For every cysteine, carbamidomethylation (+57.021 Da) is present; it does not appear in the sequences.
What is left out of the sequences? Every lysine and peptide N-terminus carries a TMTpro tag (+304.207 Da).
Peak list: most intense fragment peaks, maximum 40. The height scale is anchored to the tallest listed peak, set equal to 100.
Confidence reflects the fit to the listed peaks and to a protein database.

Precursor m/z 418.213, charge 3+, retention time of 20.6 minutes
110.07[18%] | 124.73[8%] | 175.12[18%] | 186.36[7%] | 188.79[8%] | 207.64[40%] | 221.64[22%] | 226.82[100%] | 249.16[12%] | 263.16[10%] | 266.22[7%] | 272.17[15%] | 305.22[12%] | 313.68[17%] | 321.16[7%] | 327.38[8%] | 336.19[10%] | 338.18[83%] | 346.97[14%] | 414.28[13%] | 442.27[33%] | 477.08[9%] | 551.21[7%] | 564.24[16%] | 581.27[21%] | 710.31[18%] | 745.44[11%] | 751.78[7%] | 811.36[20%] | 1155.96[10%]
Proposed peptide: HTEQDYR (confidence 0.99)
Modifications: only the fixed ones
Molecular formula: C47[13C]7H82N14[15N]2O18
Peak identities: immonium H (110.07); y1 (175.12); b1 2+ (221.64); b2-H2O 2+ (263.16); b2 2+ (272.17); tag ion (305.22); y2-NH3 (321.16); y2 (338.18); a1 (414.28); b1 (442.27); y4-NH3 (564.24); y4 (581.27); y5 (710.31); y6 (811.36)

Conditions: Digestion protease: trypsin. MS used: Orbitrap Fusion Lumos.